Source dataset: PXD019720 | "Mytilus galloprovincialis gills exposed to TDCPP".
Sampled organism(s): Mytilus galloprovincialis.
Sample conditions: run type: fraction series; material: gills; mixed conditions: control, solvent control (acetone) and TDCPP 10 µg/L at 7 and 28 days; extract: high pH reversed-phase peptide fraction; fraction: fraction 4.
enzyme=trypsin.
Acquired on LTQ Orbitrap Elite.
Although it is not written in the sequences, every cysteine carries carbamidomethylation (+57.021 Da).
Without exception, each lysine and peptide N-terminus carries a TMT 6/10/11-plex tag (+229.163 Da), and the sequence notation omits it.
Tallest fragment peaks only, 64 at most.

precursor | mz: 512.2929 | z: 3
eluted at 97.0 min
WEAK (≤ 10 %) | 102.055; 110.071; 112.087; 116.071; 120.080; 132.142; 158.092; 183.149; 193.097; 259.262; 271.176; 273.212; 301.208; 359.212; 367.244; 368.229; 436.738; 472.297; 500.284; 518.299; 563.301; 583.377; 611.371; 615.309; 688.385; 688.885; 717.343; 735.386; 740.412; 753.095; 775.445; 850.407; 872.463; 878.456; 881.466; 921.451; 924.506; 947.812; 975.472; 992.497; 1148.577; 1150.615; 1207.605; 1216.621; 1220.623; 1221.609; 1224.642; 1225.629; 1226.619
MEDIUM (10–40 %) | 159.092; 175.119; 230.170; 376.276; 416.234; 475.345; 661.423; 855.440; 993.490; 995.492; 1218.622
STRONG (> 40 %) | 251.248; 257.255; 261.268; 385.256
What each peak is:
  112.087 imm R-NH3
  120.080 imm F
  158.092 y_1-NH3+
  175.119 y_1+
  230.170 intact tag
  271.176 y_2-NH3+
  273.212 a_1+
  301.208 b_1+
  367.244 y_3-H2O+
  368.229 y_3-NH3+
  385.256 y_3+
  416.234 b_2+
  500.284 y_4+
  518.299 b_5++
  563.301 b_3+
  615.309 y_5+
  735.386 DFKD internal
  1150.615 b_6+
Interpretation: ADFKDDPLR (0.99)
Modified residues: only the fixed ones
Molecular formula: C63[13C]8H113N15[15N]2O20
Calculated mass: 1533.8557 Da
Share of listed intensity explained: 27%
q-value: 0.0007
Order not shown by the fragments: P7-L8